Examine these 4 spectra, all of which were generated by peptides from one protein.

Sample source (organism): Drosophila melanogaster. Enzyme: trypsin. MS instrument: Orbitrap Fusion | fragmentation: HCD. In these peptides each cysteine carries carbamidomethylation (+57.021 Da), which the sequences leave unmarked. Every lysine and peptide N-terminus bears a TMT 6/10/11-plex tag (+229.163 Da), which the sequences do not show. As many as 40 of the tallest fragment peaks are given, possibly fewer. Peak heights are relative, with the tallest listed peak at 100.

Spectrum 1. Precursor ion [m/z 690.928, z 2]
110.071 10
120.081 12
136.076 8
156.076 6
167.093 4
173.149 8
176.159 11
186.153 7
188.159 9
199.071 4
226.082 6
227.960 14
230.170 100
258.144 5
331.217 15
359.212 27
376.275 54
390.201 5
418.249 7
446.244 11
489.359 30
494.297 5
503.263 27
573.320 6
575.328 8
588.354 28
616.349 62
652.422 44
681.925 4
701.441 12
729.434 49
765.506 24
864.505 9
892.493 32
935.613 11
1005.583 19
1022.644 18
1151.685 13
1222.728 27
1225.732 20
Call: ESGIIYLK (99%)
Assigned peaks: y1 (376.275), y2 (489.359), y3 (652.422), y4 (765.506), y6 (935.613), y7 (1022.644), b1 (359.212), b2 (446.244), b3 (503.263), b4 (616.349), b5 (729.434), b6 (892.493), b7 (1005.583), a1 (331.217), a2 (418.249), a4 (588.354), a5 (701.441), a6 (864.505), precursor-18(2+) (681.925), int SGI (258.144), immonium Y (136.076), tag ion (230.170)

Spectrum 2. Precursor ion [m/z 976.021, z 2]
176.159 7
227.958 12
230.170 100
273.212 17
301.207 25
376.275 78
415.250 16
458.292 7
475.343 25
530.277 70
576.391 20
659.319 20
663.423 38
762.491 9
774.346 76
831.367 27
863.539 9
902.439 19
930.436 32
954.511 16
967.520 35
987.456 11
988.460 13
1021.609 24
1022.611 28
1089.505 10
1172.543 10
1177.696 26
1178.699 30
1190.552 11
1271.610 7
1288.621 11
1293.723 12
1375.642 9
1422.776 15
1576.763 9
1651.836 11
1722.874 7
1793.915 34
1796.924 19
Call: ANDEDGVGTTVSTVK (99%)
Assigned peaks: y1 (376.275), y2 (475.343), y3 (576.391), y4 (663.423), y5 (762.491), y6 (863.539), y8 (1021.609), y10 (1177.696), b1 (301.207), b2 (415.250), b3 (530.277), b4 (659.319), b5 (774.346), b6 (831.367), b7 (930.436), b8 (987.456), b11 (1288.621), b12 (1375.642), a1 (273.212), a7 (902.439), tag ion (230.170), b8 13C (988.460), y8 13C (1022.611), y10 13C (1178.699)

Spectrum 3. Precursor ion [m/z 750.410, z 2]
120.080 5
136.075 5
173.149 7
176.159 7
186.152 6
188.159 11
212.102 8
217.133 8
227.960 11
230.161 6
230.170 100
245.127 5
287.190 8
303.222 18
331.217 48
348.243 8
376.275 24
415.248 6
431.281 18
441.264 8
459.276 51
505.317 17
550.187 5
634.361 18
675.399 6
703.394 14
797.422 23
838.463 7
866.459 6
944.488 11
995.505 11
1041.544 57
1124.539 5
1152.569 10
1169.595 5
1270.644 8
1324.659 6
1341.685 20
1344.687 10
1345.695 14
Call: TQPFYEEK (99%)
Assigned peaks: y1 (376.275), y2 (505.317), y3 (634.361), y4 (797.422), y5 (944.488), y6 (1041.544), y7 (1169.595), b1 (331.217), b2 (459.276), b4 (703.394), b5 (866.459), b6 (995.505), b7 (1124.539), y7-17 (1152.569), b2-18 (441.264), a1 (303.222), a2 (431.281), a4 (675.399), a5 (838.463), int PF-28 (217.133), int PF (245.127), immonium F (120.080), immonium Y (136.075), tag ion (230.170)

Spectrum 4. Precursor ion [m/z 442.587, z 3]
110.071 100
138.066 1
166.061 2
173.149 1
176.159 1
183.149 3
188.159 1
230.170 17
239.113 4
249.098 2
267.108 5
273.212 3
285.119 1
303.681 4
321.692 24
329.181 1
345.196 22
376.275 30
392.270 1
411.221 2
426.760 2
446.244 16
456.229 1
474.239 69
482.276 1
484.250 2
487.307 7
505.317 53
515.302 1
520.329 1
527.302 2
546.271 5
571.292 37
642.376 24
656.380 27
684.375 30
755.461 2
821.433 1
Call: DEPIHEK (99%)
Assigned peaks: y1 (376.275), y2 (505.317), y3 (642.376), y3(2+) (321.692), y4 (755.461), y5(2+) (426.760), b1 (345.196), b2 (474.239), b3 (571.292), b4 (684.375), b5 (821.433), b5(2+) (411.221), y2-18 (487.307), y6-18(2+) (482.276), b2-18 (456.229), a2 (446.244), a4 (656.380), int HE-28 (239.113), int HE-18 (249.098), int HE (267.108), immonium H (110.071), tag ion (230.170)

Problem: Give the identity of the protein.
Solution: DE-cadherin (shg, Q24298).